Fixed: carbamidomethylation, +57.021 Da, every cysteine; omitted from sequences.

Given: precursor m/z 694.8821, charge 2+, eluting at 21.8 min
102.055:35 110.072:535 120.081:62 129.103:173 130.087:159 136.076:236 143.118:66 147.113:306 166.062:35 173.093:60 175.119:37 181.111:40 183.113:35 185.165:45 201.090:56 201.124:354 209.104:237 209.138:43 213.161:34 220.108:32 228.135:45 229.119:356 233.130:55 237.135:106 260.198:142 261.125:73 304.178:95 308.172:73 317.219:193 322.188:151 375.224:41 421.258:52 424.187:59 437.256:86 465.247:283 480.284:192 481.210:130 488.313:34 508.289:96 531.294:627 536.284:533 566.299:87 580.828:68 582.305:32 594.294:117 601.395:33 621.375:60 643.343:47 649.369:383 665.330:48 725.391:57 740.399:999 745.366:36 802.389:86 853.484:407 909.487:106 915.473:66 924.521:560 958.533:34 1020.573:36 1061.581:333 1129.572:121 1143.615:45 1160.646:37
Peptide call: DLVHAIPYYGIK - 99%
Modified residues: none
Molecular formula: C67H101N15O17
Mass error: -0.2 ppm
Intensity explained: 87%
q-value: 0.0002
Residues whose order the peaks leave open: D1-L2
Annotation:
  110.072 H immonium
  129.103 y1-H2O
  130.087 y1-NH3
  136.076 Y immonium
  147.113 y1
  181.111 internal HA-CO
  185.165 internal LV-CO
  201.124 a2
  209.104 internal HA
  209.138 internal VH-CO
  213.161 internal LV
  229.119 b2
  233.130 internal PY-CO
  237.135 internal VH
  260.198 y2
  261.125 internal PY
  308.172 internal VHA
  317.219 y3
  322.188 internal HAI
  421.258 internal LVHA
  424.187 internal PYY
  465.247 b4
  480.284 y4
  481.210 internal PYYG
  508.289 a5
  531.294 y9++
  536.284 b5
  580.828 y10++
  594.294 internal PYYGI
  621.375 a6
  643.343 y5
  649.369 b6
  740.399 y6
  853.484 y7
  909.487 b8
  924.521 y8
  1061.581 y9
  1129.572 b10
  1143.615 y10-NH3
  1160.646 y10

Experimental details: The sample comes from Vibrio cholerae O1 biovar El Tor str. N16961. Recorded for this sample: strain: N16961; material: membrane fraction; fraction: gel band 10. The digest was prepared with trypsin. MS/MS acquired on Orbitrap Fusion Lumos.